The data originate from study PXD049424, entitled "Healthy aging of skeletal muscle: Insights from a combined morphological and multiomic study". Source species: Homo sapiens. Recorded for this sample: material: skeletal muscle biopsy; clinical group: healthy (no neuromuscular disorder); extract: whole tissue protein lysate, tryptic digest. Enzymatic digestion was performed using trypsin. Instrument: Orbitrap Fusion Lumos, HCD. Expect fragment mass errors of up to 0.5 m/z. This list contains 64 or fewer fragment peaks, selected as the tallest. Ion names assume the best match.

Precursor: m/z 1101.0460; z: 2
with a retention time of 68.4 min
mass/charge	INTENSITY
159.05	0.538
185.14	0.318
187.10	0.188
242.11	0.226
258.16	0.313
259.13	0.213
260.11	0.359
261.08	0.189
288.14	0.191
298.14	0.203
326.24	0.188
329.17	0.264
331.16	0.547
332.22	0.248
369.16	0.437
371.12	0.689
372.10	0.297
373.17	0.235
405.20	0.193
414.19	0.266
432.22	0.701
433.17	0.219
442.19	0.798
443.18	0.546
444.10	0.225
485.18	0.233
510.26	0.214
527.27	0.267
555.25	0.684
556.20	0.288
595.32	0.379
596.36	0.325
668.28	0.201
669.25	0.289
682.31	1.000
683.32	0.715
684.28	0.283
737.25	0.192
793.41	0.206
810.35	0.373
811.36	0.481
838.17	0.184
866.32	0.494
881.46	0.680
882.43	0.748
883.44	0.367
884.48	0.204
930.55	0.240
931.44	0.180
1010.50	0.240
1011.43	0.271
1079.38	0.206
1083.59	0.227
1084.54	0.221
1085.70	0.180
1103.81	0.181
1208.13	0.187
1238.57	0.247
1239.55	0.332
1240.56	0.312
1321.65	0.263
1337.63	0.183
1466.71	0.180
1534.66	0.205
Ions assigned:
- 260.11: y2 +IK
- 331.16: y3 +A
- 432.22: y4 +T
- 595.32: y5 +Y
- 682.31: y6 +S
- 810.35: y7 +Q
- 881.46: y8 +A
- 1010.50: y9 +E
- 185.14: b2 +LA
- 371.12: b3 +W
- 442.19: b4 +A
- 555.25: b5 +L
- 668.28: b6 +I
- 242.11: y2-H2O
- 793.41: y7-NH3
- 527.27: a5
- 414.19: a4 or y4-H2O
- 159.05: W immonium
- 433.17: y4 13C
- 556.20: b5 13C
Candidate: LAWALIEDKC(+47.98)EAQSYTAIK [75%] / none of these [25%]